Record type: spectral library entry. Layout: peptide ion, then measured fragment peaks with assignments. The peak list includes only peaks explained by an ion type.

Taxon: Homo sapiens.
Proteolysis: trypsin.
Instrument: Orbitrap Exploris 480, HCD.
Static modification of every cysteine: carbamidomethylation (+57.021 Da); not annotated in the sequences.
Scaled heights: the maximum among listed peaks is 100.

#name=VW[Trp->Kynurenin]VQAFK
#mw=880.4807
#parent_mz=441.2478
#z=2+
120.081 [17] imm(F)
129.102 [7] y1-H2O
130.086 [7] y1-NH3
147.113 [14] y1
159.092 [2] imm(W)
228.134 [9] int VQ
276.171 [2] y2-H2O
290.150 [29] b2
294.181 [16] y2
299.171 [12] int VQA
347.171 [3] int QAF
365.218 [24] y3
389.218 [2] b3
432.242 [4] p-H2O^2
446.240 [4] int VQAF
475.266 [7] y4-H2O
476.250 [11] y4-NH3
489.247 [3] int W[Trp->Kynurenin]VQA
493.277 [21] y4
592.345 [100] y5
765.392 [12] y6-NH3
782.419 [52] y6
//
Estimated confidence: 90%